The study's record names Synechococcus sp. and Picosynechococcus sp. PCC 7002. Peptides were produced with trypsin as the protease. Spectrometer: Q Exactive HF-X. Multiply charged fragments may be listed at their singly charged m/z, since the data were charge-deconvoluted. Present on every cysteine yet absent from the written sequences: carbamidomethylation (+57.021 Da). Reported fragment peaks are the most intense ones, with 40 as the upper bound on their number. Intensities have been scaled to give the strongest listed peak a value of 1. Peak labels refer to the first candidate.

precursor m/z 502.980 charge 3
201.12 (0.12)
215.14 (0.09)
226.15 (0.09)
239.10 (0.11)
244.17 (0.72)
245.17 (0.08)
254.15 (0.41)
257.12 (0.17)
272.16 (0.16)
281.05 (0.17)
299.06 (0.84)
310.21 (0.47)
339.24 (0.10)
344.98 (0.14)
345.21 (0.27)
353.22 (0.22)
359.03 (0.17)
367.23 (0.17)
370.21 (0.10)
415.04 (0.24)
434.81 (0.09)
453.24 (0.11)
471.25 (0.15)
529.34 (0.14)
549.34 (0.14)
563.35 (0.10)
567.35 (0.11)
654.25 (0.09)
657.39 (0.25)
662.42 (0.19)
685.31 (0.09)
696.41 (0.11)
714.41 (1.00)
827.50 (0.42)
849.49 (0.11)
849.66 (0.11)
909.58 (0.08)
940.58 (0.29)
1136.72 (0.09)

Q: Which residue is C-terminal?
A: Residue: lysine (K).

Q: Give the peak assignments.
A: 244.17: y2 +PK, 345.21: y3 +T, 529.34: y5 +AL, 657.39: y7 +GA, 714.41: y8 +G, 827.50: y9 +L, 940.58: y10 +I, 272.16: b3 +GIT, 567.35: b6 +VPV, 226.15: y2-H2O, 696.41: y8-H2O, 254.15: b3-H2O, 353.22: b4-H2O, 549.34: b6-H2O, 662.42: b7-H2O, 201.12: int TV, 215.14: int IT, 257.12: int GGAA, 310.21: int PVI

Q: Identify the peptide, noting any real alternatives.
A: GITVPVILGGAALTPK
ID confidence: firm, 99%

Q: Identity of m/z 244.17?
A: The peak at m/z 244.17 belongs to y2, i.e. the last 2 residues (PK), charge 1+.

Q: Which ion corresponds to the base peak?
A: m/z 714.41: y8, the last 8 residues (GGAALTPK), charge 1+.

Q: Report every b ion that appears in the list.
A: b3 and b6.

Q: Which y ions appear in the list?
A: y2, y3, y5, y7, y8, y9 and y10.